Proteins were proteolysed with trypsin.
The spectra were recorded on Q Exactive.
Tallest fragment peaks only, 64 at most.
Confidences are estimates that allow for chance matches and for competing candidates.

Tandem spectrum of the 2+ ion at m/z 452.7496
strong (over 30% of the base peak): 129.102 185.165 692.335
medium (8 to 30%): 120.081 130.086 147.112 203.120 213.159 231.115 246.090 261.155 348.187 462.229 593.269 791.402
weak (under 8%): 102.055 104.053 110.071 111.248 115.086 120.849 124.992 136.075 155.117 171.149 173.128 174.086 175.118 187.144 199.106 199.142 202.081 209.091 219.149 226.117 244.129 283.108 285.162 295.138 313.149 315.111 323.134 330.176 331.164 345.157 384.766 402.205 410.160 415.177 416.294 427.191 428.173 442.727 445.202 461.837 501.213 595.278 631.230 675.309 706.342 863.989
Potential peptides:
- IVVMNSNK, probability 99%
Modified residues: none
Theoretical neutral mass: 903.4848 Da
Precursor mass error: -0.2 ppm
Intensity explained: 80%
Cleavages seen: 7 of 7
Observed mass: 903.485 Da
Stretches of unproven order: none
Ion assignments:
185.165  a2
692.335  y6
129.102  y1-H2O
593.269  y5
213.159  b2
462.229  y4
261.155  y2
348.187  y3
791.402  y7
147.112  y1
231.115  internal VM
203.120  internal VM-CO
130.086  y1-NH3
246.090  internal MN
202.081  internal NS
445.202  y4-NH3
345.157  internal VMN
244.129  y2-NH3
675.309  y6-NH3
104.053  imm M
171.149  internal VV-CO
199.142  internal VV
330.176  y3-H2O
174.086  internal NS-CO